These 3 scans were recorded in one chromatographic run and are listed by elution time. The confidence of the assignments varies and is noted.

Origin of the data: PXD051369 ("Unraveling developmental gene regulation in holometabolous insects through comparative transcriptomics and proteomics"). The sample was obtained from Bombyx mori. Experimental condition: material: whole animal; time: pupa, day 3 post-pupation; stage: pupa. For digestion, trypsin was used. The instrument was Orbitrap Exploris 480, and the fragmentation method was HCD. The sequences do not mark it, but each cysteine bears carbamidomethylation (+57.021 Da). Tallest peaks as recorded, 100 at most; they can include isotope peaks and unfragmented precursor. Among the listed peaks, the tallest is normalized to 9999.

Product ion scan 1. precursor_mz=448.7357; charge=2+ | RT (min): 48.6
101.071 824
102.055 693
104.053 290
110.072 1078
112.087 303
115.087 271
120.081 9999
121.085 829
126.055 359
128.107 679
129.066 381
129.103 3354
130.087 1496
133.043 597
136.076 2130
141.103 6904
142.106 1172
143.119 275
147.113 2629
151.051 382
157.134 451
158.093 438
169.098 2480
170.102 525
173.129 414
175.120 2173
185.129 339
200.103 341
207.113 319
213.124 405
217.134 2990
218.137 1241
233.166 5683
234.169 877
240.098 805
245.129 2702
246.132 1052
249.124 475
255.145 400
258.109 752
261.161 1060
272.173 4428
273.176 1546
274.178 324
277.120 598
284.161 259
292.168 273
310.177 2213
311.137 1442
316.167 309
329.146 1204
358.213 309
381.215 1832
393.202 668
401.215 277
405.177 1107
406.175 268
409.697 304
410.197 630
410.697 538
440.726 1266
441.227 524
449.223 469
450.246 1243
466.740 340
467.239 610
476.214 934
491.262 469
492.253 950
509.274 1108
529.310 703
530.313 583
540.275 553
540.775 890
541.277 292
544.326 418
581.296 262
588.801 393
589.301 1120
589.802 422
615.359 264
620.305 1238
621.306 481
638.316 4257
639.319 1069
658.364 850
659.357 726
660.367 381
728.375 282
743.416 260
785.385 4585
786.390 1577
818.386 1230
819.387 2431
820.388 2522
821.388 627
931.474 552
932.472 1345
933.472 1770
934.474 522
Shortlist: no reliable match

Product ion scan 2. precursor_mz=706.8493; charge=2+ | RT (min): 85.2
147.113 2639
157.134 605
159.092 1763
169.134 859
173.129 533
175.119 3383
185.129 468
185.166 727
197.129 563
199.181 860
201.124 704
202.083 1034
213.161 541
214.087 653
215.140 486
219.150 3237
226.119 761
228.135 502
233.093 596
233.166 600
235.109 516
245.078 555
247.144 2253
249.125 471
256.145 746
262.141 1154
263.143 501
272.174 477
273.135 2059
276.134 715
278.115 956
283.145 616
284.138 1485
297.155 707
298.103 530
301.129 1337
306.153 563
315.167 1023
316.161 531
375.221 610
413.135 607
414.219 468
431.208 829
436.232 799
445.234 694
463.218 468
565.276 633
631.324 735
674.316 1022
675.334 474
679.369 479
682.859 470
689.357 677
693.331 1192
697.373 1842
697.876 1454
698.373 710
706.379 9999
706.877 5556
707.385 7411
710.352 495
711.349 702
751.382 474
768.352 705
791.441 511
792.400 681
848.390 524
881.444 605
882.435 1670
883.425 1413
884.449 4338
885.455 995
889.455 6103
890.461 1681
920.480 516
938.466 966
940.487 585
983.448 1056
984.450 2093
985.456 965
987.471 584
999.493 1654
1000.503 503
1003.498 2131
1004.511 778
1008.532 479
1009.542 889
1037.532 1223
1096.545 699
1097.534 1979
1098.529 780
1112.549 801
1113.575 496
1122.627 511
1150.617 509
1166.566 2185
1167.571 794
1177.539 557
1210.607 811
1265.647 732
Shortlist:
- VFYNPVQEFNR (prob. 98%)
Fragment ions: 889.455 y7, 175.119 y1, 219.150 a2, 247.144 b2, 1166.566 y9, 1003.498 y8, 890.461 y7+i, 693.331 y5, 436.232 y3, 1167.571 y9+i, 445.234 y7^2, 792.400 y6, 565.276 y4

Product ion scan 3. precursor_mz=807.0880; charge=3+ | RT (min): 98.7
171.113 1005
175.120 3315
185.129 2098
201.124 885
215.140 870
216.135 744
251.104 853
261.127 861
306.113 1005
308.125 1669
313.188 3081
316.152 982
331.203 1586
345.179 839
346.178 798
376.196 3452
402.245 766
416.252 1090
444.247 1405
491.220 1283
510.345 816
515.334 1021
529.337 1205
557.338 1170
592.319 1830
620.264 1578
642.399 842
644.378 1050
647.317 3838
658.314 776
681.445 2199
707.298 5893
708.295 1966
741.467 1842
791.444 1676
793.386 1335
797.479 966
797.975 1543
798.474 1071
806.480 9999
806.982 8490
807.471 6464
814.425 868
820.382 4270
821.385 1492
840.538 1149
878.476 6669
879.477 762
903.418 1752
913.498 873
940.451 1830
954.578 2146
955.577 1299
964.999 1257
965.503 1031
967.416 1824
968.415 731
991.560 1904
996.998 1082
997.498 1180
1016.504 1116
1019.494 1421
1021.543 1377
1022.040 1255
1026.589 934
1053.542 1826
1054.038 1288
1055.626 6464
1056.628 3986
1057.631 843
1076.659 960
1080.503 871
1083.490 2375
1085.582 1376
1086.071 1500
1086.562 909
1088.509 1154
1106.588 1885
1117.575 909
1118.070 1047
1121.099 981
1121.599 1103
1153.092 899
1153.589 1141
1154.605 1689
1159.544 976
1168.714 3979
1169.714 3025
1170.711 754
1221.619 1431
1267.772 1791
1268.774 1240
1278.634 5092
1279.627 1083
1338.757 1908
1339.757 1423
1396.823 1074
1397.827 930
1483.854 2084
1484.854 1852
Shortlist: no peptide assigned